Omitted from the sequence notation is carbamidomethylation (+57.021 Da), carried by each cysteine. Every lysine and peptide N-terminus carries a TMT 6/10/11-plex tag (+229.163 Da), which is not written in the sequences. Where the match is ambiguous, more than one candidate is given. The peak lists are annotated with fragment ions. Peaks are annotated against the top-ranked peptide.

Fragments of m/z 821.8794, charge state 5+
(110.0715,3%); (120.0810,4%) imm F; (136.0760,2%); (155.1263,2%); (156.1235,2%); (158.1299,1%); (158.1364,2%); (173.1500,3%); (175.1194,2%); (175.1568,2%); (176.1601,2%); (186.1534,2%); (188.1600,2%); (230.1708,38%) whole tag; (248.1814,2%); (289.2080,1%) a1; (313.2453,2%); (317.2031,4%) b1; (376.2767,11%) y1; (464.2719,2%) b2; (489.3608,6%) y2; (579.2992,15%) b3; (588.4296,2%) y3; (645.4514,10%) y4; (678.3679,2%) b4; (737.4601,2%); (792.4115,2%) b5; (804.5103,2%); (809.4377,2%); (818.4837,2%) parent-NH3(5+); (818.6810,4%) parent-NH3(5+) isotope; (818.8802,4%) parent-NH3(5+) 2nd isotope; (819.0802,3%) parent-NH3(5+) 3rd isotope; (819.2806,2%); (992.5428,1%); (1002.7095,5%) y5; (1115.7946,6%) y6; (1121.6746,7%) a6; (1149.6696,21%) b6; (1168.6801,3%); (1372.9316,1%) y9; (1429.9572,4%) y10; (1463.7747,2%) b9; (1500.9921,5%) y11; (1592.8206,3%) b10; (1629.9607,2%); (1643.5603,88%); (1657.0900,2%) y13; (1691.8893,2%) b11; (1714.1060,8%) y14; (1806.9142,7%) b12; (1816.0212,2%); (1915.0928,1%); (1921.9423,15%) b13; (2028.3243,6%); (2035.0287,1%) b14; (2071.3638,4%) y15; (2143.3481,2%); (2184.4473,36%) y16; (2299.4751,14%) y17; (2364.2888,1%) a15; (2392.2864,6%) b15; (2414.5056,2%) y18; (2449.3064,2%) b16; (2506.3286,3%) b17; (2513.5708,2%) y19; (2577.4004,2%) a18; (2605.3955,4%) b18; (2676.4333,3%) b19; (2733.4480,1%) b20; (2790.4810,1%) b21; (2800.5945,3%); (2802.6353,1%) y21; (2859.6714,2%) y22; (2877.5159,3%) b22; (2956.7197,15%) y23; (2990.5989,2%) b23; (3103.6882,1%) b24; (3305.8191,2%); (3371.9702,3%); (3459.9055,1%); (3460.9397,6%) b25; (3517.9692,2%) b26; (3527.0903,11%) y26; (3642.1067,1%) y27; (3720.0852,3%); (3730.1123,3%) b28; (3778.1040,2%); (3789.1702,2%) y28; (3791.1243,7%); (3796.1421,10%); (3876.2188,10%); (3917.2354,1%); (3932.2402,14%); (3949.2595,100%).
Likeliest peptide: SFDVNKPGCEVDDLKGGVAGGSILKGVLK (prob. 0.99)
PTMs: only the fixed ones
Molecular formula: C169[13C]20H315N40[15N]5O52S
Calculated mass: 4104.3631 Da
Mass error: -0.6 ppm
Bond coverage: 28 of 28
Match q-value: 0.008

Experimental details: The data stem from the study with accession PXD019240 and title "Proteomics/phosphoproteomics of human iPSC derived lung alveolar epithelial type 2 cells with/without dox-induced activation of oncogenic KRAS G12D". Species of origin: Homo sapiens. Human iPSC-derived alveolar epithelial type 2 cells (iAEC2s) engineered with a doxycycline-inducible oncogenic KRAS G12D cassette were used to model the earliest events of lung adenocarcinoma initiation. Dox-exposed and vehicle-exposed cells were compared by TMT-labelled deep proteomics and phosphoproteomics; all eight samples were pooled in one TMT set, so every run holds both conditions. Recorded for this sample: strain: iPSC line with NKX2-1 GFP and SFTPC tdTomato reporters; material: iPSC-derived alveolar epithelial type 2 cells; genotype: doxycycline-inducible KRAS G12D in AAVS1; extract: whole proteome; tmt mix: doxycycline vs vehicle. Peptides were produced with trypsin as the protease. The experiment used Q Exactive HF-X as its mass spectrometer. Processing: isotope clusters collapsed and converted to charge 1; other peaks left as measured.